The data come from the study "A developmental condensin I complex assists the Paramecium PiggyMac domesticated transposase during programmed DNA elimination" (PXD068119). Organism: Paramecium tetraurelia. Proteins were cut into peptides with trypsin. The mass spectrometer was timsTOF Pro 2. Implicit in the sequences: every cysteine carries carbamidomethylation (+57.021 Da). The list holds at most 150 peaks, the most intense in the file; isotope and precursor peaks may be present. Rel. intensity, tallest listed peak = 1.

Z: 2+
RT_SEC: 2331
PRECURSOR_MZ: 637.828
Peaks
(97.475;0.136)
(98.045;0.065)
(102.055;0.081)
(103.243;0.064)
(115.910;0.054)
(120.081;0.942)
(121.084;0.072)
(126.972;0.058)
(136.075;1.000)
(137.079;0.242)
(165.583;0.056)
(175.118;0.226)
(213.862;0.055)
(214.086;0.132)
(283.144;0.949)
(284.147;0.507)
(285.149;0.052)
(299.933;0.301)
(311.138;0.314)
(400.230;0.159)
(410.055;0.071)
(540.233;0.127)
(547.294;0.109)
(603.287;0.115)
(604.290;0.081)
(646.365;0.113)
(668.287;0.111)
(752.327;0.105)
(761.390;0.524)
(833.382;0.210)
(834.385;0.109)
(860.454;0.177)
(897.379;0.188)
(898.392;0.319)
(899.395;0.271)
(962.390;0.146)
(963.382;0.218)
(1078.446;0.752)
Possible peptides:
1. QGTQVDVFPQR: almost certain
Theoretical neutral mass: 1273.6415 Da | Matched intensity: 25% | Bond coverage: 6 of 10 | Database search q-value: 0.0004 | Measured neutral mass: 1273.641 Da
Assigned peaks: 120.081 (immonium F); 121.084 (immonium F isotope); 175.118 (y1); 400.230 (y3); 547.294 (y4); 646.365 (y5); 761.390 (y6); 860.454 (y7)